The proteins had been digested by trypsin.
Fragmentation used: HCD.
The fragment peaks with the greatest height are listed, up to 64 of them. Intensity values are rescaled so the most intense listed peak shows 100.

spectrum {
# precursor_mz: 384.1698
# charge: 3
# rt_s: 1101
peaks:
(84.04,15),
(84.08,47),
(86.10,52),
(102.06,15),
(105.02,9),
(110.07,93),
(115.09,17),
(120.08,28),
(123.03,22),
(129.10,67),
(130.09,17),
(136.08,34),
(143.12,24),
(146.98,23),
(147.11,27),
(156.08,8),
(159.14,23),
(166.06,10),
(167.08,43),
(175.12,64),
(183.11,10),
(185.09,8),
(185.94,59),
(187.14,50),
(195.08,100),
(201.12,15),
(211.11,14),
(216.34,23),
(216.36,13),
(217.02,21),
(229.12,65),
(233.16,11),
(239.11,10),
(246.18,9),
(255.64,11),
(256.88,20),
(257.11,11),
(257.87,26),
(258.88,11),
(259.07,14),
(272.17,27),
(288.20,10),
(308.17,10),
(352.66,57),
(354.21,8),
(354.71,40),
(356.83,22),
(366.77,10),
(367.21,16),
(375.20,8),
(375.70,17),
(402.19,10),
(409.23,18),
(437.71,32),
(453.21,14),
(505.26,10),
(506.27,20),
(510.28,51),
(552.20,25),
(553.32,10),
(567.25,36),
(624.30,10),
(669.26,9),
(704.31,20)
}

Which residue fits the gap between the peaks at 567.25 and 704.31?
The residue matching the gap of 137.06 is histidine (H), residue mass 137.06.

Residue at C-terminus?
R, arginine.

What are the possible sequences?
EM(+15.99)AVHNYDR, 99%

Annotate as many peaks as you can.
110.07 imm H, 175.12 y(1), 352.66 y(5)(2+), 567.25 y(4), 136.08 imm Y, 437.71 y(7)(2+), 704.31 y(5), 102.06 a(1), 84.04 imm E-18, 259.07 b(2)-18, 453.21 y(3), 308.17 internal AVH, 402.19 y(6)(2+)

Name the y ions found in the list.
y1, y3, y4, y5, y6 and y7.

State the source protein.
Microsomal triglyceride transfer protein large subunit (Mttp, O08601), residues 598 to 606.